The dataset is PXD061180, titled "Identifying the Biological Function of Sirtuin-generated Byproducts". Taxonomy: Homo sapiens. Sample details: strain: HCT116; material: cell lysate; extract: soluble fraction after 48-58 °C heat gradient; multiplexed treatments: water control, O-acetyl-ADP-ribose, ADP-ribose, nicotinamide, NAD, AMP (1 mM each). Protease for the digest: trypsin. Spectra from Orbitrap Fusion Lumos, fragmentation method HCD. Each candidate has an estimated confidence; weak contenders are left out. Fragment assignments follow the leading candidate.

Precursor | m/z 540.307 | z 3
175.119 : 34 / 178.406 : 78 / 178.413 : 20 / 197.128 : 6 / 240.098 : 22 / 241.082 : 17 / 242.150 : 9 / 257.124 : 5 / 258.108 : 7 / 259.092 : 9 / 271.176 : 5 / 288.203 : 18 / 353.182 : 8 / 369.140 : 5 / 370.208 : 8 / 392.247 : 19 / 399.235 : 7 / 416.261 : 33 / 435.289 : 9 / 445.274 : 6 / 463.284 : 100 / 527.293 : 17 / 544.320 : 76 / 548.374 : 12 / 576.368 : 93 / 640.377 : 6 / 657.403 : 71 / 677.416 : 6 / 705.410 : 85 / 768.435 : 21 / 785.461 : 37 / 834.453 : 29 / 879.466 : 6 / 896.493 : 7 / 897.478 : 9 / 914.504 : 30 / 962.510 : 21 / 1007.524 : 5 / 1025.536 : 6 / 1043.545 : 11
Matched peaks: 175.119 = y1 +R, 288.203 = y2 +I, 416.261 = y3 +Q, 544.320 = y4 +Q, 657.403 = y5 +L, 785.461 = y6 +Q, 914.504 = y7 +E, 1043.545 = y8 +E, 392.247 = b1 +(+304.21)-S, 463.284 = b2 +A, 576.368 = b3 +L, 705.410 = b4 +E, 834.453 = b5 +E, 962.510 = b6 +Q, 271.176 = y2-NH3, 399.235 = y3-NH3, 527.293 = y4-NH3, 640.377 = y5-NH3, 768.435 = y6-NH3, 896.493 = y7-H2O, 897.478 = y7-NH3, 1025.536 = y8-H2O, 445.274 = b2-H2O, 435.289 = a2, 548.374 = a3, 677.416 = a4, 240.098 = int EQ-H2O, 241.082 = int EE-H2O, 242.150 = int QL, 257.124 = int QQ, 258.108 = int EQ, 259.092 = int EE, 370.208 = int QLQ
Sequence: (+304.21)-SALEEQLQQIR [99%]
Modifications: a TMTpro tag on the N-terminus
Molecular formula: C63[13C]7H120N18[15N]2O23
Protein's organism: Homo sapiens
Precursor neutral mass: 1617.899 Da
Cleavage: one end was not made by the enzyme
Order taken from the database: none